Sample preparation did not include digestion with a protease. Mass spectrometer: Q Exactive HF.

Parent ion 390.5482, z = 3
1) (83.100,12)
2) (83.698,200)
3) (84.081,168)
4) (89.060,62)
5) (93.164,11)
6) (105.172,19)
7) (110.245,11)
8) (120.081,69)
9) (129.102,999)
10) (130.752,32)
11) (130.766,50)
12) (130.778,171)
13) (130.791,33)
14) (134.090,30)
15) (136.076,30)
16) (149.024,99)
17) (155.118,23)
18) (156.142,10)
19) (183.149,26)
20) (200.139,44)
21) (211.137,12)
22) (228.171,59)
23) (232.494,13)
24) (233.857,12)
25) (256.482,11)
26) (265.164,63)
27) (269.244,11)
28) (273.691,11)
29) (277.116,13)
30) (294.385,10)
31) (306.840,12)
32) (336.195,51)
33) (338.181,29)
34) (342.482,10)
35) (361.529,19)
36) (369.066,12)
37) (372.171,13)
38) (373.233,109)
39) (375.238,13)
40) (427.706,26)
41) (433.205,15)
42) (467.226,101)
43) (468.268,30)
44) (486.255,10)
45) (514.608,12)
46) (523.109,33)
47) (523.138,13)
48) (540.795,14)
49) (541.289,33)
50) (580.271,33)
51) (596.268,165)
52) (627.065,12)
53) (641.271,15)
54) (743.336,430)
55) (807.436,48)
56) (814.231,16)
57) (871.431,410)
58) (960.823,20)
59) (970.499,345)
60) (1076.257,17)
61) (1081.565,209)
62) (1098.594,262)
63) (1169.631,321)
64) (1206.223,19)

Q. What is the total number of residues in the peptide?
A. Peptide length = 9 residues.

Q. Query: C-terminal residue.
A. Residue: tyrosine (Y).

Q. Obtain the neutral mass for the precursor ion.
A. Neutral mass: 1168.623 Da; formula: (m/z − 1.00728) × 3.

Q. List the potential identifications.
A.
1. AKVKFEERY (prob. 0.99)

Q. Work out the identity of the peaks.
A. 84.08 = immonium K-NH3; 120.08 = immonium F; 136.08 = immonium Y; 200.14 = b2; 228.17 = internal KV; 277.12 = internal FE; 338.18 = y2; 372.17 = y5++; 375.24 = internal VKF; 427.71 = y6-NH3++; 467.23 = y3; 540.80 = y8-H2O++; 541.29 = y8-NH3++; 596.27 = y4; 743.34 = y5; 871.43 = y6; 970.50 = y7; 1081.57 = y8-NH3; 1098.59 = y8; 1169.63 = precursor

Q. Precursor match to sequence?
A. Theoretical m/z = 390.5486, thus error = -1.1 ppm.

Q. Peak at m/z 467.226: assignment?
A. It is y3 at m/z 467.226: the last 3 residues (ERY), charge 1+.

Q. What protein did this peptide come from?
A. Large ribosomal subunit protein eL27 (RPL27, P61353), residues 114 to 122.

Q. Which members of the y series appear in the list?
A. y2, y3, y4, y5, y6, y7 and y8.